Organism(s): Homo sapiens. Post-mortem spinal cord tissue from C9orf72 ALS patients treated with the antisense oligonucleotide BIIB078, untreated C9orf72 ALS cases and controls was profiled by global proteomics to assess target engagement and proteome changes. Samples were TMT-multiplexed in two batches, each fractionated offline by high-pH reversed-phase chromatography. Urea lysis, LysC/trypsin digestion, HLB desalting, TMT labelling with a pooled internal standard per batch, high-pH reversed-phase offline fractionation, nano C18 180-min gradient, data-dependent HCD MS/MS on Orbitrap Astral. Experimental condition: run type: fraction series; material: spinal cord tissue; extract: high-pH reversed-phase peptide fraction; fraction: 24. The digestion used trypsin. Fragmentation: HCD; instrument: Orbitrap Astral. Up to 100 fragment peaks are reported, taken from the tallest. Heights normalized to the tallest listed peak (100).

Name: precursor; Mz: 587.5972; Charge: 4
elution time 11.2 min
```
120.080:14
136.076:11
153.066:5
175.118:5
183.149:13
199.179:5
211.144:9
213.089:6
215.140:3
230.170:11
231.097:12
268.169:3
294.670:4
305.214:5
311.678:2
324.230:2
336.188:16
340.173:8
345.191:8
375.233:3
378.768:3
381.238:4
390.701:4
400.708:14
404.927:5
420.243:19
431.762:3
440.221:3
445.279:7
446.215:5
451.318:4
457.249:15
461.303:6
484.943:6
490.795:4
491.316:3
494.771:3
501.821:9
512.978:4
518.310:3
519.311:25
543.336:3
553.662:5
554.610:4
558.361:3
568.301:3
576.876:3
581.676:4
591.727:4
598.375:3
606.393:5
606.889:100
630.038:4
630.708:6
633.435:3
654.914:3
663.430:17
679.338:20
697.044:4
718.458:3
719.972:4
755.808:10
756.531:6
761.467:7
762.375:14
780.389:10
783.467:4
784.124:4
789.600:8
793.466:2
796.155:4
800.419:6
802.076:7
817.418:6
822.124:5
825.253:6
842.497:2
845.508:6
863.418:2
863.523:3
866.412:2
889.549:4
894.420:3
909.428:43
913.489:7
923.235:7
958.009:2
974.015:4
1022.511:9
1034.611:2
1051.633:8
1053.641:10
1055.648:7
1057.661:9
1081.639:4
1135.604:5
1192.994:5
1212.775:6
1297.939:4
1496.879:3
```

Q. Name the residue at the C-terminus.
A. R, that is, arginine.

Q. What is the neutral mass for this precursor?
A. (m/z − 1.00728) × 4 = 2346.360 Da.

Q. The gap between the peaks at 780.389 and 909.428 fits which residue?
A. Between the peaks lies a gap of 129.039, matching glutamate (E), for which the residue mass is 129.043.

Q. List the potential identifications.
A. (+304.21)-DVC(+57.02)TELLPLIK(+304.21)PQGR, 99%

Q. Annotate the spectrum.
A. 175.118 (y1), 183.149 (internal-LP-28), 211.144 (internal-LP), 231.097 (internal-TE), 305.214 (tag ion), 404.927 (y8^3), 420.243 (b1), 440.221 (y4-17), 445.279 (y5^2), 457.249 (y4), 491.316 (a2), 501.821 (y6^2), 519.311 (b2), 558.361 (y7^2), 598.375 (y8-17^2), 606.889 (y8^2), 654.914 (y9-17^2), 663.430 (y9^2), 679.338 (b3), 719.972 (y10^2), 756.531 (internal-PLIK(+304.21)), 762.375 (b4-18), 780.389 (b4), 889.549 (y5), 909.428 (b5), 1022.511 (b6), 1135.604 (b7), 1212.775 (y8)

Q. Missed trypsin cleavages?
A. There are none.

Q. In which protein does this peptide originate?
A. Carbonyl reductase [NADPH] 1 (CBR1, P16152), residues 120 to 134.

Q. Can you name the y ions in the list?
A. y1, y4, y5, y6, y7, y8, y9 and y10.

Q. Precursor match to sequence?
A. The deviation from the calculated m/z of 587.5970 is +0.3 ppm.